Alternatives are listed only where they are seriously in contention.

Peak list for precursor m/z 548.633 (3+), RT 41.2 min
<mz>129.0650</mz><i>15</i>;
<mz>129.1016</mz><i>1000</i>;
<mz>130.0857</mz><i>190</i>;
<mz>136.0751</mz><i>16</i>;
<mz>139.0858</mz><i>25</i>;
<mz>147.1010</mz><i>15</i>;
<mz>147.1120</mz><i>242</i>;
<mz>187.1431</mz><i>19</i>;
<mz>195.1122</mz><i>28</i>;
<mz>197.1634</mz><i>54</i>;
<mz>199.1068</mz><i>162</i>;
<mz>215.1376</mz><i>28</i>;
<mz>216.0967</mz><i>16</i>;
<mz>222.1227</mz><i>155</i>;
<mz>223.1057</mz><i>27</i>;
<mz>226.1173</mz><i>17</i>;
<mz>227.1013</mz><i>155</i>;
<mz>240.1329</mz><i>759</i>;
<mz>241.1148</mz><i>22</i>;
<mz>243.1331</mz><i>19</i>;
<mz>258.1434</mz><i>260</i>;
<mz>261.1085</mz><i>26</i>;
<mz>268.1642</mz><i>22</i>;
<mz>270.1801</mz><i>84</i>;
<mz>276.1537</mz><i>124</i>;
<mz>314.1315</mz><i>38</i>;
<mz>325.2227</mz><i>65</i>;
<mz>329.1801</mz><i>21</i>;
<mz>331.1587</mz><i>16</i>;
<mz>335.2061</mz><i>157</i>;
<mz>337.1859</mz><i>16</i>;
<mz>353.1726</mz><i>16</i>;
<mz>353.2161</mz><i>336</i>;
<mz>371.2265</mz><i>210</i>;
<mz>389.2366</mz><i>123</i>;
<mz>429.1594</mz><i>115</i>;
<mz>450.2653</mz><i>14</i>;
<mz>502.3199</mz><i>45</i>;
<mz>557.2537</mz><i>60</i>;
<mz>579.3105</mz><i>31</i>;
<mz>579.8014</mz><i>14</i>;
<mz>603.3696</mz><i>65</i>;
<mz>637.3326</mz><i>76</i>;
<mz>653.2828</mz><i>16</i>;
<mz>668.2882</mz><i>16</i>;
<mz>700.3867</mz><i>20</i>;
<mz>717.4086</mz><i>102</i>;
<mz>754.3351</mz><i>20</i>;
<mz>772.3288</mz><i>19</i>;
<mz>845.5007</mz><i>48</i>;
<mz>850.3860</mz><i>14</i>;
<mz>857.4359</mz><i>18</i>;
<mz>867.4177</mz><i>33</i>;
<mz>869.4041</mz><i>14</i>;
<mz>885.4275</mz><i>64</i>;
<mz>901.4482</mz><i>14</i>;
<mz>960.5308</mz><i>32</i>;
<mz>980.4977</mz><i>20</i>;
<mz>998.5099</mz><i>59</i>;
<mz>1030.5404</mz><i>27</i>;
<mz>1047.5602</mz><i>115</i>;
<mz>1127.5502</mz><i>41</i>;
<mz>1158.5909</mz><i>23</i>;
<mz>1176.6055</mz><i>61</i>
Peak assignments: y1 147.1120; y2 276.1537; y3 389.2366; y4 502.3199; y5 603.3696; y6 717.4086; y7 845.5007; y8 960.5308; y9 1047.5602; y10 1176.6055; y11^2 637.3326; b2 258.1434; b3 371.2265; y1-H2O 129.1016; y1-NH3 130.0857; y6-NH3 700.3867; y9-NH3 1030.5404; y10-H2O 1158.5909; y10-H2O^2 579.8014; b2-H2O 240.1329; b2-NH3 241.1148; b3-H2O 353.2161; b4-H2O 450.2653; b5-H2O 579.3105; int(TI-CO) 187.1431; int(PE-CO) 199.1068; int(TI) 215.1376; int(NT) 216.0967; int(PE) 227.1013; int(LE) 243.1331; int(PES) 314.1315; int(NTI) 329.1801; int(SDK) 331.1587; int(PESD) 429.1594; int(PESDK) 557.2537
First choice: EKIPESDKNTILEK (secure)
Modified residues: none
Neutral mass: 1642.877 Da
Order not fixed by the main ion series: E1-K2

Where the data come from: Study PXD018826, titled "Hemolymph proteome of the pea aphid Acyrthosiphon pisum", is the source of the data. Sampled organism(s): Acyrthosiphon pisum. Conditions of this sample: strain: LL01; material: hemolymph; extract: hemolymph supernatant, 2D gel spot, trypsin digest; fraction: 2D gel spot 7. The proteins had been digested by trypsin. Source instrument: Q Exactive.